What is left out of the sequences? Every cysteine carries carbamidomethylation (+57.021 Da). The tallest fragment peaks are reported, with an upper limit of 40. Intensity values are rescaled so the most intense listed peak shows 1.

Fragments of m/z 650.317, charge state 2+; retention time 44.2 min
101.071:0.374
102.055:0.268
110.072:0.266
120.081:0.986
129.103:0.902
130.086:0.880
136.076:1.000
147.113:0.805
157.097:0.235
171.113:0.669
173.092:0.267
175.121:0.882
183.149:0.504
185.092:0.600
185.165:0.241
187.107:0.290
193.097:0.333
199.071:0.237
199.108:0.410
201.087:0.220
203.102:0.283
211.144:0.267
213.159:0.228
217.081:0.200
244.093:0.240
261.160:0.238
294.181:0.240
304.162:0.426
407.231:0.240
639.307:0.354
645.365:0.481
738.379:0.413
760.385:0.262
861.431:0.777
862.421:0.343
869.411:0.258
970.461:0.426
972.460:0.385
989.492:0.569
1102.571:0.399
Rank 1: ESITMVEATYR, 99%
Modified residues: none
Chemical formula: C55H90N14O20S
Monoisotopic mass: 1298.6177 Da
Explained intensity: 23%
Bonds covered: 6 of 10
Taxon: Phaeodactylum tricornutum
Order not fixed by the main ion series: E1-S2, E7-Y10
Matched peaks: 136.08 is immonium Y; 175.12 is y1; 970.46 is y8; 738.38 is y6; 639.31 is y5; 102.06 is a1; 869.41 is y7; 199.07 is b2-H2O; 217.08 is b2
Looks chimeric with: TPLQTDVLEER, 2+, precursor 650.84. Ions: 199.11 is b2; 304.16 is y2; 760.39 is y6; 861.43 is y7; 989.49 is y8; 1102.57 is y9

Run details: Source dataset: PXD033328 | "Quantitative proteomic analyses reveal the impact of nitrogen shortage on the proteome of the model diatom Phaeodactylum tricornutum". The biological material was derived from Phaeodactylum tricornutum. Experimental condition: strain: Pt1 CCMP2561; material: cells; time: 7 days. Protease: trypsin. Spectra from Q Exactive HF, fragmentation method HCD.